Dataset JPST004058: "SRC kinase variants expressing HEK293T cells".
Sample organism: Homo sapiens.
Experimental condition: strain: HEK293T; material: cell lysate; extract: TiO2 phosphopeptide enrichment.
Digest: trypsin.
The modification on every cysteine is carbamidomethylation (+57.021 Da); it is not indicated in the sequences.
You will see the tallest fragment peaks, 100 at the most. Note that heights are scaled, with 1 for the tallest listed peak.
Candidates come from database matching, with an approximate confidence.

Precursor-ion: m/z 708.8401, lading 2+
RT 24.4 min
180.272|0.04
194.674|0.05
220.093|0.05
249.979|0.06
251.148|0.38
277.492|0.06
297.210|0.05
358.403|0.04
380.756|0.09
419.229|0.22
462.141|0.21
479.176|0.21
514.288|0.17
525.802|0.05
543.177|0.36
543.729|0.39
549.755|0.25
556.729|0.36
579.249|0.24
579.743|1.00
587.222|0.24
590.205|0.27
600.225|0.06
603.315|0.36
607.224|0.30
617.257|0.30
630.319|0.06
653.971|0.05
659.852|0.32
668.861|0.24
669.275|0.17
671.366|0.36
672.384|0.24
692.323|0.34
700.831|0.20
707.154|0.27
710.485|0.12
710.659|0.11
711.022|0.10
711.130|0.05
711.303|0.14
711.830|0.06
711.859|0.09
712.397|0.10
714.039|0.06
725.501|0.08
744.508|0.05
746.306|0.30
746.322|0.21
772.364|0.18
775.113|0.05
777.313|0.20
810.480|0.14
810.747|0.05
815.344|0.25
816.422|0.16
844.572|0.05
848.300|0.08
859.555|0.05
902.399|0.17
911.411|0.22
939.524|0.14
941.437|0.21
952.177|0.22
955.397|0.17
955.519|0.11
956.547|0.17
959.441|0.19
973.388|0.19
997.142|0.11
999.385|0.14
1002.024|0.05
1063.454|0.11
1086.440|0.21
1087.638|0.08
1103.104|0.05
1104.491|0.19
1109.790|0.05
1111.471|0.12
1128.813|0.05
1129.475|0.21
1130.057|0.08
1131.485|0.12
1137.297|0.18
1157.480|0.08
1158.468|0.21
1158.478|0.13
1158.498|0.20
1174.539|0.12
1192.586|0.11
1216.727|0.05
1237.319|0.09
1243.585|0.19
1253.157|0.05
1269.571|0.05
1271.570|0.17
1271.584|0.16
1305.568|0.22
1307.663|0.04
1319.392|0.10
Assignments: 462.14 (b3) | 543.73 (b8++) | 579.25 (b9++) | 590.21 (b4) | 659.85 (precursor-H3PO4++) | 671.37 (y6) | 746.31 (b5) | 955.52 (y8) | 1086.44 (b8) | 1157.48 (b9)
Likeliest peptide: AY[+79.9663]FQRPENALK (favoured, 80%)
Neutral mass: 1415.666 Da